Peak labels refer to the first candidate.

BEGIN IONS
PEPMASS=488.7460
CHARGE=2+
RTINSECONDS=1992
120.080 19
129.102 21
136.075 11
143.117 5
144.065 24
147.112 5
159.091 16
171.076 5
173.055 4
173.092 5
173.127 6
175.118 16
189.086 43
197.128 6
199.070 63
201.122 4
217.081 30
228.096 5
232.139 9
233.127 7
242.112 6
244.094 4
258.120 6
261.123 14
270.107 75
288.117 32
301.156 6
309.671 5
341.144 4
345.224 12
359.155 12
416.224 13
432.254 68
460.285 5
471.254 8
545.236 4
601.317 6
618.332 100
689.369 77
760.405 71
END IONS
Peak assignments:
175.12,y(1) +R
232.14,y(2) +G
345.22,y(3) +L
432.25,y(4) +S
618.33,y(5) +W
309.67,y(5)++
689.37,y(6) +A
760.41,y(7) +A
217.08,b(2) +DT
288.12,b(3) +A
359.16,b(4) +A
545.24,b(5) +W
301.16,y(5)-NH3++
199.07,b(2)-H2O
270.11,b(3)-H2O
341.14,b(4)-H2O
189.09,a(2)
173.09,internal-TA
173.13,internal-SL-CO
201.12,internal-SL
258.12,internal-AW
159.09,imm. W
Suggested sequence: DTAAWSLGR
Chance of being right: 99%
Modifications: none; Elemental formula: C42H65N13O14; Monoisotopic mass: 975.4774 Da; Precursor error: +0.1 ppm; Backbone bonds with an ion: 7 of 8; Protein: Importin N-terminal domain-containing protein (imb-1, Q9BIB8); Protein positions: 432-440; Species: Caenorhabditis elegans

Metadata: Sample from Caenorhabditis elegans. Proteolytic enzyme: trypsin. The peptide ions were fragmented by HCD; the mass spectrometer was Orbitrap Exploris 480.